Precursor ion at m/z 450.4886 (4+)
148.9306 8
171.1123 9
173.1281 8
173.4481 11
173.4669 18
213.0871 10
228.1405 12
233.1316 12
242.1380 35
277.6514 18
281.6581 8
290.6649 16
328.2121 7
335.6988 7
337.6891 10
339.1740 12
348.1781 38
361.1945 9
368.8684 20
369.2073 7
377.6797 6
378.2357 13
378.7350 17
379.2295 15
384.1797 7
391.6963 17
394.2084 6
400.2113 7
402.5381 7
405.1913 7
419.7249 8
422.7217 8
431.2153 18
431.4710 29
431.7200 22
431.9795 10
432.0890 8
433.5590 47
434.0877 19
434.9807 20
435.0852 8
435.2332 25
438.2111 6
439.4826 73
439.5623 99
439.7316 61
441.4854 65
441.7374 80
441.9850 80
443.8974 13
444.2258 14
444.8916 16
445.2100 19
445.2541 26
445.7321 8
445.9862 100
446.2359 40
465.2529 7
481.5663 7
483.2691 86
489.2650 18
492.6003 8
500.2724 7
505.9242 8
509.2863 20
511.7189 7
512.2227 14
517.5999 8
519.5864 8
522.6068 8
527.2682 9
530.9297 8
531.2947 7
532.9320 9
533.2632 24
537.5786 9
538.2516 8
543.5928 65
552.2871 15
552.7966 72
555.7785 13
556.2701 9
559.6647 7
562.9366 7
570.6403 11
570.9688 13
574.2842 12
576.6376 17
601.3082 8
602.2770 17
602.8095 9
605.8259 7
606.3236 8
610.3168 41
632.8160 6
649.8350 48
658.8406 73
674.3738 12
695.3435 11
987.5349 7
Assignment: AGRPTPDSQSKPSETLK, moderate
Measured neutral mass: 1797.925 Da
Assignments: {"PD internal": 213.09, "b5-18^2": 233.13, "b5^2": 242.14, "b6-18^2": 281.66, "b6^2": 290.66, "y6^2": 337.69, "b7-18^2": 339.17, "b7^2": 348.18, "y10^3": 368.87, "b8^2": 391.70, "SETL internal": 431.22, "y12^3": 439.56, "y8^2": 445.25, "p-18^4": 445.99, "p-17^4": 446.24, "b5-18": 465.25, "b5": 483.27, "y9^2": 509.29, "y10^2": 552.80, "y16^3": 576.64, "y11-18^2": 601.31, "b12-18^2": 602.81, "y11^2": 610.32, "y12-18^2": 649.84, "y12^2": 658.84, "y6": 674.37, "b7": 695.34}

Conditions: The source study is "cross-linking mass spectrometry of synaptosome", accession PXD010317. The sample was taken from Mus musculus. Recorded for this sample: run type: fraction series; strain: C57BL/6; material: cerebellum; extract: synaptosome fraction; treatment: DSSO cross-linking; fraction: SCX fraction 18. Proteolysis was carried out with trypsin. MS/MS on LTQ Orbitrap Elite, fragmentation by CID.